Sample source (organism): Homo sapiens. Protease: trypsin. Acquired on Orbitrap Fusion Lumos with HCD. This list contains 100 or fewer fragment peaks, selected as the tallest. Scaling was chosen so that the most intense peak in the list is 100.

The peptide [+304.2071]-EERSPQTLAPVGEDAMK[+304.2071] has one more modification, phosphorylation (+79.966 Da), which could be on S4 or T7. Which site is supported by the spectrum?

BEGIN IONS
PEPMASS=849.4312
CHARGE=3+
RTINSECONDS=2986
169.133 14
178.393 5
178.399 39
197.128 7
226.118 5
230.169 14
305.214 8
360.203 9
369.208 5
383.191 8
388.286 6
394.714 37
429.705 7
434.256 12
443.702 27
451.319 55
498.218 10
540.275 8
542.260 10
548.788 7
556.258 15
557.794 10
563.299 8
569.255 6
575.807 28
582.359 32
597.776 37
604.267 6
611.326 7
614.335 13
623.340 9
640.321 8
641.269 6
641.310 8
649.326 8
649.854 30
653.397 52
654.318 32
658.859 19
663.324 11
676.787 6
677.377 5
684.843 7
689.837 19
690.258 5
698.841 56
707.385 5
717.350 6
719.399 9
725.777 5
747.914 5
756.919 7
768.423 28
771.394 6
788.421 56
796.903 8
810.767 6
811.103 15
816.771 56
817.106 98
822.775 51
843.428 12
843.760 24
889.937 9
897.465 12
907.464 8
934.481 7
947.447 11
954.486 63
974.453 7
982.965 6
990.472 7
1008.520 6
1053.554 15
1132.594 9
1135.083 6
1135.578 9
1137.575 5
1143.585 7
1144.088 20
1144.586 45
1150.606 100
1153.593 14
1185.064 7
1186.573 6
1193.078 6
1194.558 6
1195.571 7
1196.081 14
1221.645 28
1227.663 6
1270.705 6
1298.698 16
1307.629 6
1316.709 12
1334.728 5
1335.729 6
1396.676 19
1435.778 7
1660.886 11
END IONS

With the modification at S4, the peptide reads [+304.2071]-EERS[+79.9663]PQTLAPVGEDAMK[+304.2071]. Compatible with b4(2+) at 443.702, b6(2+) at 556.258 and y13 at 1660.886: S4. Not compatible: T7.

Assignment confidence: 99%
Labelled peaks: 451.319 is y1, 582.359 is y2, 653.397 is y3, 768.423 is y4, 897.465 is y5, 954.486 is y6, 1053.554 is y7, 1150.606 is y8, 575.807 is y8(2+), 1221.645 is y9, 611.326 is y9(2+), 1334.728 is y10, 1435.778 is y11, 1660.886 is y13, 434.256 is b1, 563.299 is b2, 719.399 is b3, 360.203 is b3(2+), 443.702 is b4(2+), 556.258 is b6(2+), 663.324 is b8(2+), 1396.676 is b9, 698.841 is b9(2+), 796.903 is b11(2+), 889.937 is b13(2+), 947.447 is b14(2+), 982.965 is b15(2+), 1132.594 is y8-H2O, 1316.709 is y10-H2O, 658.859 is y10-H2O(2+), 788.421 is b4-H3PO4, 394.714 is b4-H3PO4(2+), 557.794 is b7-H3PO4(2+), 597.776 is b7-H2O(2+), 1227.663 is b8-H3PO4, 1307.629 is b8-H2O, 614.335 is b8-H3PO4(2+), 654.318 is b8-H2O(2+), 1298.698 is b9-H3PO4, 649.854 is b9-H3PO4(2+), 689.837 is b9-H2O(2+), 747.914 is b11-H3PO4(2+), 974.453 is b15-NH3(2+), 816.771 is parent-H3PO4(3+), 843.428 is parent-H2O(3+), 843.760 is parent-NH3(3+), 169.133 is PV-CO internal, 197.128 is PV internal, 226.118 is PQ internal, 383.191 is PVGE internal, 498.218 is PVGED internal, 569.255 is PVGEDA internal, 305.214 is tag ion, 817.106 is parent-H3PO4(3+) 13C, 1335.729 is y10 13C